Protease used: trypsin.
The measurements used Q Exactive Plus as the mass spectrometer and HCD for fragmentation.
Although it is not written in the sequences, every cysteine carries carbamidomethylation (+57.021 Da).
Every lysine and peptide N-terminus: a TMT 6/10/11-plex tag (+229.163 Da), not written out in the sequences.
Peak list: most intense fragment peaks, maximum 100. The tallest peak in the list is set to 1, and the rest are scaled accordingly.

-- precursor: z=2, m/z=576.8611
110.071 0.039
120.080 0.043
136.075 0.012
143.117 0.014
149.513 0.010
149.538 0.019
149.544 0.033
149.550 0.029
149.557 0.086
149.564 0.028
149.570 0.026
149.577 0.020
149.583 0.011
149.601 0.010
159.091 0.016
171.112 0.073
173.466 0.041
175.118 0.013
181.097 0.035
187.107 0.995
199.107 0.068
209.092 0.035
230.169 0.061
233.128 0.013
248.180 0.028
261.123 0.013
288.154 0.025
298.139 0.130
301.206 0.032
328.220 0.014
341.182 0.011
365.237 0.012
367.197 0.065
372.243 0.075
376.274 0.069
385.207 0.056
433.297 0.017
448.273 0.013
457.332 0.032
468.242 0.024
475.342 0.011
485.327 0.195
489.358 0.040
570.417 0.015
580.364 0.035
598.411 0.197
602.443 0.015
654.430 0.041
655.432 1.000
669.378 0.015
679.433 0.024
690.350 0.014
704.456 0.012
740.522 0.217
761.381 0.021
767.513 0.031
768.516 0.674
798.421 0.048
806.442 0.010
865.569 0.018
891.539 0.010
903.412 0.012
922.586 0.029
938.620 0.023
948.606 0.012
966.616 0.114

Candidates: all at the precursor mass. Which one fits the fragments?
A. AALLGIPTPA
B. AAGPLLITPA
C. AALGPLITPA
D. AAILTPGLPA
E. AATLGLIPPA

Best fit: A
Matched b and y ions per candidate: 11 for A, 6 for B, 7 for C, 6 for D and 4 for E.

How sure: secure, 99%
Fragment matches:
internal-LG-CO: 143.117
internal-LG: 171.112
internal-PT-H2O: 181.097
y2: 187.107
internal-PT: 199.107
intact tag: 230.169
y3: 288.154
b1: 301.206
y4-H2O: 367.197
b2: 372.243
y4: 385.207
a3: 457.332
b3: 485.327
a4: 570.417
b4: 598.411
b5: 655.432
a6: 740.522
b6: 768.516
b7: 865.569
a8: 938.620
b8-H2O: 948.606
b8: 966.616